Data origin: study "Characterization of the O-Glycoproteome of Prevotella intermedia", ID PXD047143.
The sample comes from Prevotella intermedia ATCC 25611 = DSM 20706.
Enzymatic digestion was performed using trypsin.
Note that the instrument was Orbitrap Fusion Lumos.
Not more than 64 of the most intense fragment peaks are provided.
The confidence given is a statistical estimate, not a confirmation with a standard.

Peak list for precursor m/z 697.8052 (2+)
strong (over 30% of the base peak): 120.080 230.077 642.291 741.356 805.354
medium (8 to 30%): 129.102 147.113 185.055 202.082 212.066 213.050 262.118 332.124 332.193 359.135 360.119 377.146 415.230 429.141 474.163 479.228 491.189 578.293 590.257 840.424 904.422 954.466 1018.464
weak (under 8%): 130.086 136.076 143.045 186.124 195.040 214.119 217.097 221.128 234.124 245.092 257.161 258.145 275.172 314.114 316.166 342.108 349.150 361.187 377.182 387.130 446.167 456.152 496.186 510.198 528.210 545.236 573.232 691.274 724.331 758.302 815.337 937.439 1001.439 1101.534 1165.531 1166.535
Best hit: DNFNVYYM[Oxidation]GQK (high, 99%)
Calculated monoisotopic mass: 1393.5973 Da
Precursor error: -1.0 ppm
Bonds covered: 9 of 10
Neutral mass: 1393.596 Da
Order not fixed by the main ion series: D1-N2
Fragment ions: 120.080 -> imm(F), 129.102 -> y(1)-H2O, 130.086 -> y(1)-NH3, 136.076 -> imm(Y), 147.113 -> y(1), 186.124 -> internal NV-CO, 202.082 -> a(2), 212.066 -> b(2)-H2O, 213.050 -> b(2)-NH3, 214.119 -> internal NV, 230.077 -> b(2), 234.124 -> internal NF-CO, 257.161 -> y(2)-H2O, 258.145 -> y(2)-NH3, 262.118 -> internal NF, 275.172 -> y(2), 332.193 -> y(3), 349.150 -> a(3), 359.135 -> b(3)-H2O, 360.119 -> b(3)-NH3, 361.187 -> internal FNV, 377.146 -> b(3), 377.182 -> internal NVY, 415.230 -> y(4)-CH4SO, 474.163 -> b(4)-NH3, 479.228 -> y(4), 491.189 -> b(4), 496.186 -> internal YM[Oxidation]GQ, 573.232 -> b(5)-NH3, 578.293 -> y(5)-CH4SO, 590.257 -> b(5), 642.291 -> y(5), 741.356 -> y(6)-CH4SO, 805.354 -> y(6), 840.424 -> y(7)-CH4SO, 904.422 -> y(7), 954.466 -> y(8)-CH4SO, 1001.439 -> y(8)-NH3, 1018.464 -> y(8), 1101.534 -> y(9)-CH4SO, 1165.531 -> y(9), 1166.535 -> y(9) isotope